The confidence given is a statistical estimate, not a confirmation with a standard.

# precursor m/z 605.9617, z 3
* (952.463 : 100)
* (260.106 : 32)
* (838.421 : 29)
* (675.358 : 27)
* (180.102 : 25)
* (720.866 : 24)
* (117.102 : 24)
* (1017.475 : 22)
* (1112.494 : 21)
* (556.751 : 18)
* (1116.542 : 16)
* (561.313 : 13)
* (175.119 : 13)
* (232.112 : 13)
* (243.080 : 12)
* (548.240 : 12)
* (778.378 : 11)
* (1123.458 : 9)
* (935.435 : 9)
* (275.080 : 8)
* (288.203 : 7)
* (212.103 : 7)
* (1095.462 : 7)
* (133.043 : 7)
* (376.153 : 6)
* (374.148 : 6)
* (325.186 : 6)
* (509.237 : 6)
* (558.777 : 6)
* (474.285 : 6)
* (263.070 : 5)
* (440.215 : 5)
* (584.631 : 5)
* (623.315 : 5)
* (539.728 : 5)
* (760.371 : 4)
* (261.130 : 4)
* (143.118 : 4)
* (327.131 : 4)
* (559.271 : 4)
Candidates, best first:
* IM[+15.9949]DPNIVGAEHYDVAR 0.90
Elemental formula: C78H122N22O26S
Calculated monoisotopic mass: 1814.8621 Da
Precursor mass error: +0.6 ppm
Matched intensity: 24%
Bond coverage: 7 of 15
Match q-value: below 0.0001
Peak labels:
y1 175.119
PNI internal 325.186
DPN internal 327.131
b3 376.153
DPNI internal 440.215
y9²⁺ 509.237
y10²⁺ 558.777
p-CH4SO³⁺ 584.631
y5 623.315
y13²⁺ 720.866
y6 760.371
y14²⁺ 778.378
y9 1017.475
y10 1116.542
Probably co-isolated: VC[+57.0215]NYNSWIR, 2+, precursor 606.29. Ions: b2 260.106, y2 288.203, b3 374.148, y3 474.285, y4 561.313, y5 675.358, y6 838.421, y7 952.463, y8 1112.494

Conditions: Sampled organism(s): Scophthalmus maximus. Sample details: material: liver lipid droplets; time: 48 hours post-injection; treatment: PBS injection (control). Peptides were generated by digestion with trypsin. Instrument: Q Exactive HF (fragmentation by HCD).